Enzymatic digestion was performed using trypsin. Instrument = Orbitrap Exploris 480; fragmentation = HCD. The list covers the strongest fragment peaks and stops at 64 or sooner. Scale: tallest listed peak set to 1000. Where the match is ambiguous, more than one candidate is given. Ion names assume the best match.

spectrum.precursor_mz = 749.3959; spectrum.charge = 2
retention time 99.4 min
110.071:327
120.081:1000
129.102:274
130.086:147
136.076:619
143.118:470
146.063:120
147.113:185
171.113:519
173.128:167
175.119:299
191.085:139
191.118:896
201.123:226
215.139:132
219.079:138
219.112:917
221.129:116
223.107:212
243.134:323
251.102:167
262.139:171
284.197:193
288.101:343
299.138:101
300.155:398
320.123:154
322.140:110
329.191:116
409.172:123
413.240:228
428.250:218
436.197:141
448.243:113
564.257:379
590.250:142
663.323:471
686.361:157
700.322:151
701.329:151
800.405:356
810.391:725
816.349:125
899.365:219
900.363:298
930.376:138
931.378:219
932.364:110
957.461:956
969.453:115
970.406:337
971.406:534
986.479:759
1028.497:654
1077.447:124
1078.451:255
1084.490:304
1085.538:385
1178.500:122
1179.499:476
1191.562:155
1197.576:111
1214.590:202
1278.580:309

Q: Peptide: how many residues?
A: 13 residues long.

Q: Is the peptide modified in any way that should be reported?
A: No modification to report.

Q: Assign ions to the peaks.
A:
143.118 a2
171.113 b2
175.119 y1
284.197 b3
329.191 y3
413.240 b4
686.361 y6
800.405 y7
969.453 y8-NH3
986.479 y8
1085.538 y9
1197.576 y10-NH3
1214.590 y10

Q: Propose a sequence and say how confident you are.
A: GILEVWNTQQGPR
Est. probability: 99%
Close rivals: nothing close

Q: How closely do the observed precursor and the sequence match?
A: Error in ppm: +2.4 (calculated m/z 749.3941).

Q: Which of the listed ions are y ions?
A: y1, y3, y6, y7, y8, y9 and y10.

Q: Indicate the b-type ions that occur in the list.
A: b2, b3 and b4.